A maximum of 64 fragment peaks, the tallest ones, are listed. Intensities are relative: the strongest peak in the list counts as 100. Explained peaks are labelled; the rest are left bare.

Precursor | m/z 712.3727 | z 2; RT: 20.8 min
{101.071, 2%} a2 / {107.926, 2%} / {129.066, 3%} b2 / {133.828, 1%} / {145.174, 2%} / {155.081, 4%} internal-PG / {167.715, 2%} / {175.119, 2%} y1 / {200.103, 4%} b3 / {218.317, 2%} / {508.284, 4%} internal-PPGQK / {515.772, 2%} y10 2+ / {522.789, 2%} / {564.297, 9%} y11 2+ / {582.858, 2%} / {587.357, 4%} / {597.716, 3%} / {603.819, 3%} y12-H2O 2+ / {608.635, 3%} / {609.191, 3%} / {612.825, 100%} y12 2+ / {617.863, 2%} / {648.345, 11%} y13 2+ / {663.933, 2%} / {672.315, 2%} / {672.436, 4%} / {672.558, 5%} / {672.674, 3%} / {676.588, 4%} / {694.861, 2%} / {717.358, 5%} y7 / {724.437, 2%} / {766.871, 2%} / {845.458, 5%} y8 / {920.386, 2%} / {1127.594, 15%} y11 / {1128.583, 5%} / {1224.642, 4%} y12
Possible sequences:
1) GAAPPGQKGQANATR | secure, 99%
Elemental formula: C58H98N22O20
Calculated monoisotopic mass: 1422.7328 Da
Error: -1.4 ppm
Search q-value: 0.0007
Protein: Microtubule-associated protein tau (MAPT, P10636)
Position in protein: 473-487
Neutral mass: 1422.731 Da

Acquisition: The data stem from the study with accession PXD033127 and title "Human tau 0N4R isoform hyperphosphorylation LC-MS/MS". Sample organism: Homo sapiens. The sample: material: recombinant tau 0N4R protein; genotype: wild type tau; treatment: PKA then GSK-3beta phosphorylation. Protein cleavage by trypsin. The measurements were made on Q Exactive.